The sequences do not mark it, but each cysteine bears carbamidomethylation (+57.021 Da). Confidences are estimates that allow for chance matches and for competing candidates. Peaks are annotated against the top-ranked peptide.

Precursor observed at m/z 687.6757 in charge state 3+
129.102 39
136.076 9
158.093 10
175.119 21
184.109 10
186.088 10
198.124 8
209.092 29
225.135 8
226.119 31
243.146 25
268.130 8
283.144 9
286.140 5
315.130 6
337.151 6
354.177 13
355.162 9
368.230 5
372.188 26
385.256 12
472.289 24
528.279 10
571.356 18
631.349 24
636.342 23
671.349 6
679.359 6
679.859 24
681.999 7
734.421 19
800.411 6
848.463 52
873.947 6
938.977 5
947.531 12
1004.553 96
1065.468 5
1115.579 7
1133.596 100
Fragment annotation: y1 +R (175.119), y8 (1115.579), y12++ (800.411), y13++ +F (873.947), b2 +NA (186.088), b3 +E (315.130), a2 (158.093), p-NH3+++ (681.999)
Rank 1: NAEFVEQQRLEEQERR
How sure: 90%
Competing matches: none close
Modifications: none
Elemental formula: C85H137N29O31
Theoretical neutral mass: 2060.0035 Da
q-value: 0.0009
Protein match: Uncharacterized protein (DPMN_128434, A0A9D4IJY3)
Residues whose order the peaks leave open: N1-A2, V5-Q8, R9-R15

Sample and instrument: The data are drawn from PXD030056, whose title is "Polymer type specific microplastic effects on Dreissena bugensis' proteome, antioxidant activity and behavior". This sample is of Dreissena rostriformis bugensis origin. Proteins were proteolysed with trypsin. Recorded on Q Exactive HF-X.